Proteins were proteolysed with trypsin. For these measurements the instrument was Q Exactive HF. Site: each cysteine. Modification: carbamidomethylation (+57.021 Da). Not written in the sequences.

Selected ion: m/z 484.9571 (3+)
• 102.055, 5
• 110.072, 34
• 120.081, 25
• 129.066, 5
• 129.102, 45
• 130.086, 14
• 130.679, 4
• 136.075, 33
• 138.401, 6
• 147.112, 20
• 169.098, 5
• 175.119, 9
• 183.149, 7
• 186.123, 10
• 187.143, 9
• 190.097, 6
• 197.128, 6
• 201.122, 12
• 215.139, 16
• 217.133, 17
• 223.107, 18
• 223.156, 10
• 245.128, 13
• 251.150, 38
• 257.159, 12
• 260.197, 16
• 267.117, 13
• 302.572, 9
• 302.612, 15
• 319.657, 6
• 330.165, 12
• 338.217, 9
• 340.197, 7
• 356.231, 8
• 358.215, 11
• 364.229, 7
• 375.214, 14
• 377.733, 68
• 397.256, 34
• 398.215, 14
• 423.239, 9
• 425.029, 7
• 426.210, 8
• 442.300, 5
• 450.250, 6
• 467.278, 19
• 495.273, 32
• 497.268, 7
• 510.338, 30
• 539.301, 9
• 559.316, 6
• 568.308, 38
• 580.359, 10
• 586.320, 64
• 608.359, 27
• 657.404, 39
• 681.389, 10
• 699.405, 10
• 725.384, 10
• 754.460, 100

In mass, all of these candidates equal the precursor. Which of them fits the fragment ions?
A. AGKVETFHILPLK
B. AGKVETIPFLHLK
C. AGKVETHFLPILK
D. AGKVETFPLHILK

Option B, AGKVETIPFLHLK.

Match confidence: confident, 99%
Peak identities: 754.460 [y6]; 377.733 [y6++]; 586.320 [b6]; 129.102 [y1-H2O]; 657.404 [y5]; 568.308 [b6-H2O]; 251.150 [int(LH)]; 397.256 [y3]; 110.072 [immonium H]; 495.273 [int(PFLH)]; 510.338 [y4]; 608.359 [int(PFLHL)]; 120.081 [b3-H2O++]; 147.112 [y1]; 217.133 [int(PF-CO)]; 260.197 [y2]; 215.139 [int(TI)]; 398.215 [int(FLH)]; 130.086 [y1-NH3]; 245.128 [int(PF)]; 257.159 [b3]; 330.165 [int(VET)]; 358.215 [int(IPF)]; 699.405 [b7]; 186.123 [int(GK)]; 223.156 [int(LH-CO)]; 681.389 [b7-H2O]; 338.217 [b4-H2O]; 187.143 [int(TI-CO)]; 356.231 [b4]; 197.128 [int(TI-H2O)]; 102.055 [immonium E]; 129.066 [b2]